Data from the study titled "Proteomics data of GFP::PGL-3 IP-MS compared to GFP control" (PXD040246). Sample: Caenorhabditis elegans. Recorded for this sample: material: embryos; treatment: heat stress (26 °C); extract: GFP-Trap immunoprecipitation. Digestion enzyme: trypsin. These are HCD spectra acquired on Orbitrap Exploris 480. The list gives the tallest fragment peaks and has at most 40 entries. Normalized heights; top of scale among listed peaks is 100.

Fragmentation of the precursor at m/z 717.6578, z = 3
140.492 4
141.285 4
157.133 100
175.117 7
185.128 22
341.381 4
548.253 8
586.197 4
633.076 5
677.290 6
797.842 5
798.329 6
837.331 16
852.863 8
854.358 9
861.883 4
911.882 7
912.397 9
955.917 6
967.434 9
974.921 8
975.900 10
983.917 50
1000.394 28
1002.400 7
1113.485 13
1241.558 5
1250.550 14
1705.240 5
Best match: AIGSTQDDLHLYC[Carbamidomethyl]ENC[Carbamidomethyl]VR (confidence 99%)
Modifications: carbamidomethylation on C13 and carbamidomethylation on C16
Theoretical neutral mass: 2149.9521 Da
Bonds covered: 9 of 17
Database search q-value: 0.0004
Protein match: Transcription factor dcp-66 (dcp-66, G5ED89)
Precursor neutral mass: 2149.952 Da
Peak identities: [(157.133, "a2"), (983.917, "y16²⁺"), (1000.394, "y7"), (185.128, "b2"), (837.331, "y6"), (1250.550, "y9"), (1113.485, "y8"), (548.253, "y4"), (974.921, "y16-H2O²⁺"), (852.863, "y13-NH3²⁺"), (911.882, "y14²⁺"), (175.117, "y1"), (677.290, "y5")]